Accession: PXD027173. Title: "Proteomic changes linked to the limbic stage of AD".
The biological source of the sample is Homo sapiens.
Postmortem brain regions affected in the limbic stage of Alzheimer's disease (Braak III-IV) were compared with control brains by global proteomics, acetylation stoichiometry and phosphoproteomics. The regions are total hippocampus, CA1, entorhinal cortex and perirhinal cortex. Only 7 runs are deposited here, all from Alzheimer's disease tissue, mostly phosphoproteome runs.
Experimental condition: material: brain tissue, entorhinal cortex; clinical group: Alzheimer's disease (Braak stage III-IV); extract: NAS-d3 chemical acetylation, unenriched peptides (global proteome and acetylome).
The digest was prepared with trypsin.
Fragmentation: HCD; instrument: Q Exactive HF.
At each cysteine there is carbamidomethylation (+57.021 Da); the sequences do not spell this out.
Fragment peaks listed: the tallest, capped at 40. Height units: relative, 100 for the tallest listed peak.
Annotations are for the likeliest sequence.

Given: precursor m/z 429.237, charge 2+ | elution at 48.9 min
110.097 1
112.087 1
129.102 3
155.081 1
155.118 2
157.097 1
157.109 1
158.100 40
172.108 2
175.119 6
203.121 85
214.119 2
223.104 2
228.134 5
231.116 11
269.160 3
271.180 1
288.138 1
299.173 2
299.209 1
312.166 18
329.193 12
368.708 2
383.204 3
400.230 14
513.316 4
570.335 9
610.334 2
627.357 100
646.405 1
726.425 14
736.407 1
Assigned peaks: 175.119: y1, 329.193: y3, 400.230: y4, 513.316: y5, 570.335: y6, 627.357: y7, 726.425: y8, 231.116: b2, 288.138: b3, 157.109: y1-H2O, 312.166: y3-NH3, 383.204: y4-NH3, 610.334: y7-NH3, 203.121: a2, 129.102: internal-VG-CO, 155.081: internal-PG, 157.097: internal-VG, 214.119: internal-VGG, 228.134: internal-GGL, 299.173: internal-GGLA, 112.087: imm(R-NH3)
Call: MVGGLAPGR (very high, 99%)
PTMs: none; Molecular formula: C36H64N12O10S; Calculated monoisotopic mass: 856.4589 Da; Share of listed intensity explained: 84%; Backbone bonds with an ion: 7 of 8; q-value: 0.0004; Neutral mass: 856.459 Da; Termini: one end was not made by the enzyme